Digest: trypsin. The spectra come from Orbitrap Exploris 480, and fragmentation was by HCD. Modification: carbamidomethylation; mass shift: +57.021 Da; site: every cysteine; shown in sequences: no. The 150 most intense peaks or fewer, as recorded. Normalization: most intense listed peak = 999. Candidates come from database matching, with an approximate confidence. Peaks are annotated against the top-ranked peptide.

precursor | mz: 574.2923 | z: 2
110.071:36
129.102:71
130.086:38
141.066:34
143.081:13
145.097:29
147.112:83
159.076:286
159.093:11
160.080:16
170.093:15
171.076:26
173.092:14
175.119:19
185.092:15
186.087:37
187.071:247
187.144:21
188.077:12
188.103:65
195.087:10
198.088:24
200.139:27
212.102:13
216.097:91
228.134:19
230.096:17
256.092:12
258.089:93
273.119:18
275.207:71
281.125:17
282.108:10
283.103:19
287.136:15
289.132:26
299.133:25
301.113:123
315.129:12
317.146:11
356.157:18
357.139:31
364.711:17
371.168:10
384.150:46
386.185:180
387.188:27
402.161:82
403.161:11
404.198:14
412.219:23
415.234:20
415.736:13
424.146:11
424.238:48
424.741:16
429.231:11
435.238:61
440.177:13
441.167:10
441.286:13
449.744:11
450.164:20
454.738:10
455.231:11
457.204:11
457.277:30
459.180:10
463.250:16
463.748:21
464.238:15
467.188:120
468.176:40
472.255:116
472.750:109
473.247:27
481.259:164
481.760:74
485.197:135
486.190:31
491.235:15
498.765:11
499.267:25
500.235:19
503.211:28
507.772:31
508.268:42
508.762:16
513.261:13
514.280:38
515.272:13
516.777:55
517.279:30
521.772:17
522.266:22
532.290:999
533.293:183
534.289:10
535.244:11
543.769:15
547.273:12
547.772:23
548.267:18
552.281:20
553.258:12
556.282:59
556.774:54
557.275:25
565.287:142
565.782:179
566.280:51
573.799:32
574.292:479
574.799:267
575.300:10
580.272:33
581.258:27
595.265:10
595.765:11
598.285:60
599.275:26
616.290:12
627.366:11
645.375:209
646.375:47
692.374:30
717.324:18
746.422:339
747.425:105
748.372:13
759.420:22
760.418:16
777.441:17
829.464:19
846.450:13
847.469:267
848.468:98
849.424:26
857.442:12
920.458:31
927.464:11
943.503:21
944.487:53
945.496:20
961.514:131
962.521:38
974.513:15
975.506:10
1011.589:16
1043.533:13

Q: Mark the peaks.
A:
y1 +K: 147.11
y2 +K: 275.21
y3 +C: 435.24
y4 +P: 532.29
y5 +I: 645.38
y6 +T: 746.42
y7 +T: 847.47
y7++: 424.24
y8 +N: 961.51
y8++: 481.26
y9++ +A: 516.78
b2 +DA: 187.07
b3 +N: 301.11
b4 +T: 402.16
b5 +T: 503.21
b6 +I: 616.29
y1-H2O: 129.10
y1-NH3: 130.09
y4-H2O: 514.28
y6-H2O++: 364.71
y7-H2O: 829.46
y7-H2O++: 415.23
y8-H2O: 943.50
y8-NH3: 944.49
y8-H2O++: 472.26
y8-NH3++: 472.75
y9-H2O++: 507.77
y9-NH3++: 508.27
b3-H2O: 283.10
b4-H2O: 384.15
b5-H2O: 485.20
b6-H2O: 598.29
a2: 159.08
a3: 273.12
precursor-H2O++: 565.29
precursor-NH3++: 565.78
precursor++: 574.29
int AN: 186.09
int NT-CO: 188.10
int NT-H2O: 198.09
int NT: 216.10
int PC-CO: 230.10
int PC: 258.09
int ANT: 287.14
int CK: 289.13
int NTT-H2O: 299.13
int NTT: 317.15
int PCK: 386.19
int IPCK: 499.27
a2 iso1: 160.08
int PCK iso1: 387.19
b4 iso1: 403.16
y7-H2O++ iso1: 415.74
y7++ iso1: 424.74
y8-NH3++ iso1: 473.25
y8++ iso1: 481.76
y9++ iso1: 517.28
y4 iso1: 533.29
precursor-NH3++ iso1: 566.28
precursor++ iso1: 574.80
precursor++ iso2: 575.30
y5 iso1: 646.38
y6 iso1: 747.43
y7 iso1: 848.47
y8-NH3 iso1: 945.50
y8 iso1: 962.52

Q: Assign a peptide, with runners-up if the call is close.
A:
1. DANTTIPCKK, 99%

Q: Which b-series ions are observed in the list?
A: b2, b3, b4, b5 and b6.

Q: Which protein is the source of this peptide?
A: Chaperone protein DnaK (dnaK, A0A6N2W131, Bacteroides intestinalis), residues 407 to 416.

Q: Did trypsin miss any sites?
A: 1: after K9.

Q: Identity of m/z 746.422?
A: At m/z 746.422 the ion is y6, which denotes the last 6 residues (TIPCKK), charge 1+.